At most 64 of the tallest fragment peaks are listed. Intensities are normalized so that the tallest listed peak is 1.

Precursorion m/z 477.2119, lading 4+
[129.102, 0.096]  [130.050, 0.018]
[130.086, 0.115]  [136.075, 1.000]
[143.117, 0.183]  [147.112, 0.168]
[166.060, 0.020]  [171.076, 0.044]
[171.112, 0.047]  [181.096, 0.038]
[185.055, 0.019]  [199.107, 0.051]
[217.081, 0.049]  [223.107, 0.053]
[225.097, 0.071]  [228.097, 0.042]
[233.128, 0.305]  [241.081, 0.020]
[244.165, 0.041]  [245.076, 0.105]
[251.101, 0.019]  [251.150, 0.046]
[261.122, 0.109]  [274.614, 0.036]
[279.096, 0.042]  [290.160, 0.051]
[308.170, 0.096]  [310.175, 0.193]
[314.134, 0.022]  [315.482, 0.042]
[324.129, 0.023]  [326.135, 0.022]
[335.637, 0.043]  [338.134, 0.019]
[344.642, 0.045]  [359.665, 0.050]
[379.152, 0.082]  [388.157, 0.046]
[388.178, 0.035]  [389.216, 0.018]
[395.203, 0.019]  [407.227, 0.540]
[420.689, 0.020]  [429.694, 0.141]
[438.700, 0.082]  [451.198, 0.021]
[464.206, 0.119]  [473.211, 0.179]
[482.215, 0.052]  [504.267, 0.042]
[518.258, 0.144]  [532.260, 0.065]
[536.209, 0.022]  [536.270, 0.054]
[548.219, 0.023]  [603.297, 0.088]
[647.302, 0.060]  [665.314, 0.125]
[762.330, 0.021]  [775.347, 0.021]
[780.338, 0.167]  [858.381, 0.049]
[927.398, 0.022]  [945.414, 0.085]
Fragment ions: 147.112 y1; 310.175 y2; 407.227 y3; 536.270 y4; 665.314 y5; 780.338 y6; 171.112 b2; 308.170 b3; 395.203 b4; 532.260 b5; 603.297 b6; 359.665 b7²⁺; 775.347 b8; 388.178 b8²⁺; 438.700 b9²⁺; 482.215 b10²⁺; 129.102 y1-H2O; 130.086 y1-NH3; 389.216 y3-H2O; 518.258 y4-H2O; 647.302 y5-H2O; 762.330 y6-H2O; 290.160 b3-H2O; 858.381 b9-H2O; 429.694 b9-H2O²⁺; 945.414 b10-H2O; 473.211 b10-H2O²⁺; 143.117 a2; 504.267 a5; 217.081 int DE-CO; 223.107 int SY-CO; 225.097 int HS; 233.128 int PY-CO; 245.076 int DE; 251.101 int SY; 261.122 int PY; 279.096 int YD; 324.129 int HAD; 136.075 imm Y
Putative peptide: AVHSHADGTSYDEEPYK
Chance of being right: 0.99
Modified residues: none | Chemical formula: C82H116N22O31 | Theoretical neutral mass: 1904.8177 Da | Precursor error: +0.4 ppm | Matched intensity: 84% | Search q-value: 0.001 | Residues whose order the peaks leave open: A1-V2

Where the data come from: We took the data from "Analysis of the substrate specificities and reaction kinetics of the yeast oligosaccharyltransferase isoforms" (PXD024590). The sample derives from Saccharomyces cerevisiae. Experimental condition: strain: BY4742 derivative; material: purified oligosaccharyltransferase complex; genotype: OST3 complex only (ost6 deletion, OST3 overexpression, OST4-1D4 tag); extract: tryptic peptides, EndoH deglycosylated. Digestion protease: trypsin. These are HCD spectra acquired on Q Exactive.